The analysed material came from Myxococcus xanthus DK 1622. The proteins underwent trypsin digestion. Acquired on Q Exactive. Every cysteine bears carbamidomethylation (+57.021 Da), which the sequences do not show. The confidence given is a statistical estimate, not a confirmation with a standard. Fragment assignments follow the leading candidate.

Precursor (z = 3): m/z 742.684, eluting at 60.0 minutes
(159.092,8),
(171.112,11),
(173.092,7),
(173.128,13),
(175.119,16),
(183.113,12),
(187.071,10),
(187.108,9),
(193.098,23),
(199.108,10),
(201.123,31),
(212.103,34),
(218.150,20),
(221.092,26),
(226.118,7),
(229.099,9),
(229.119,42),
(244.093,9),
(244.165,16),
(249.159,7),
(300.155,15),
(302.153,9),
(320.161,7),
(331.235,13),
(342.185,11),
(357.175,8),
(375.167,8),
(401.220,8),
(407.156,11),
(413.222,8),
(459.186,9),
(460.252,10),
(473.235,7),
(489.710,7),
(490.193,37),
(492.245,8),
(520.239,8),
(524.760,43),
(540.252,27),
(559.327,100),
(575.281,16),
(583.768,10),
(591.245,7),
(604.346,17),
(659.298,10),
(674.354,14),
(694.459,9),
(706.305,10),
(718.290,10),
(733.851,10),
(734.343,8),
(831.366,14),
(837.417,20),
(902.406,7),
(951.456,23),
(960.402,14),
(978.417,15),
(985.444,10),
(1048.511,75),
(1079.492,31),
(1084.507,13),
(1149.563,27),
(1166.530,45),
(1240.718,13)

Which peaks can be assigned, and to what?
218.150: y2
331.235: y3
559.327: y5
674.354: y6
837.417: y7
951.456: y8
1048.511: y9
524.760: y9++
1149.563: y10
575.281: y10++
229.119: b2
300.155: b3
357.175: b4
520.239: b5
706.305: b7
978.417: b10
960.402: b10-H2O
201.123: a2
492.245: a5
171.112: int(TP-CO)
187.071: int(DA)
193.098: int(GY-CO)
199.108: int(TP)
212.103: int(PN)
221.092: int(GY)
229.099: int(PM)
244.093: int(DAG)
342.185: int(PMI)
375.167: int(PNY)
407.156: int(DAGY)
413.222: int(PMIA)
490.193: int(PNYD)
718.290: int(PNYDPM)

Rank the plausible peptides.
LDAGYGEGNTVTPNYDPMIAK
Match probability: 99%

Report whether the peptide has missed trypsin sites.
There are none.